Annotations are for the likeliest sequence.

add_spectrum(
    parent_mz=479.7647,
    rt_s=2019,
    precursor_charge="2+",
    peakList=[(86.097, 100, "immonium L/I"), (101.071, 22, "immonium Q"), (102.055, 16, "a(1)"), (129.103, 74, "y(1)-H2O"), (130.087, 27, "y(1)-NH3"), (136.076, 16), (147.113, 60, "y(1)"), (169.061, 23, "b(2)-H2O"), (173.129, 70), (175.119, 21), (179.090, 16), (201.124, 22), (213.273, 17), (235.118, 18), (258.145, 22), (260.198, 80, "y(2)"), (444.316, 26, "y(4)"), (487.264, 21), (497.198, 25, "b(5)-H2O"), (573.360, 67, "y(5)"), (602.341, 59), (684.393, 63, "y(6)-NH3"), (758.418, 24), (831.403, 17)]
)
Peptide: EGAQEAILK [99%]
Monoisotopic mass: 957.5131 Da
Mass error: +1.8 ppm
Share of listed intensity explained: 64%
Residues whose order the peaks leave open: E1-Q4, A6-I7

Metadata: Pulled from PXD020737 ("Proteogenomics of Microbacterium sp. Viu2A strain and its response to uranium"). Sample species: Microbacterium sp. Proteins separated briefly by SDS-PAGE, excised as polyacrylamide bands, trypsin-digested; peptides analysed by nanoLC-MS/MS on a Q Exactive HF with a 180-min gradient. Enzymatic digestion was performed using trypsin. The instrument was Q Exactive HF.